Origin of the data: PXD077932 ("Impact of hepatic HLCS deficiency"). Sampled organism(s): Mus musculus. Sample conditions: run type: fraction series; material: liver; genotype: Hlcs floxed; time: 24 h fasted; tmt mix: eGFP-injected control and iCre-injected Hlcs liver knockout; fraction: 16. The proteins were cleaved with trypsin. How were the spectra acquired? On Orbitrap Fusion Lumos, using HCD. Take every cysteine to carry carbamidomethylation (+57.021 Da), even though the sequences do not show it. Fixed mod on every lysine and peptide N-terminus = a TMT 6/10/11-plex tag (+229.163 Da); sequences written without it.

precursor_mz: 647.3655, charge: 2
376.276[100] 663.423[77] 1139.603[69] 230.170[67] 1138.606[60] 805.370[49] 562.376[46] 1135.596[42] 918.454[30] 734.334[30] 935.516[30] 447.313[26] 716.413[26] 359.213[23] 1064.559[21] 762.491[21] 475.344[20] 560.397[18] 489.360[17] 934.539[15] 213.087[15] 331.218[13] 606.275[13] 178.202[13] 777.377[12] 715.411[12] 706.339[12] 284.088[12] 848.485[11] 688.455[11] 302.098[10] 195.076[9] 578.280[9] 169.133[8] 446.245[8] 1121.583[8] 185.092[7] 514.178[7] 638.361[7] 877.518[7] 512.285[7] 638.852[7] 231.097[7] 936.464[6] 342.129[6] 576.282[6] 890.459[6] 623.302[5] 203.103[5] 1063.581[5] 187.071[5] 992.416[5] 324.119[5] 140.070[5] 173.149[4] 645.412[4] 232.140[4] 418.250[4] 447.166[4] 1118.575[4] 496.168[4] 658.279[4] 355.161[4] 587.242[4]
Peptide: ESCQAIK
Reliability: firm
Calculated mass: 1292.7164 Da | Precursor error: +0.0 ppm | Explained intensity: 43% | Backbone bonds with an ion: 6 of 6 | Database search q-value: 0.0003 | Taxon: Mus musculus
Peak labels: y1 at 376.276; y2 at 489.360; y3 at 560.397; y4 at 688.455; y5 at 848.485; y6 at 935.516; b1 at 359.213; b2 at 446.245; b3 at 606.275; b4 at 734.334; b5 at 805.370; b6 at 918.454; a1 at 331.218; a2 at 418.250; a3 at 578.280; a4 at 706.339; a5 at 777.377; a6 at 890.459; p-H2O 2+ at 638.361; p-NH3 2+ at 638.852; internal-SCQA at 447.166; intact tag at 230.170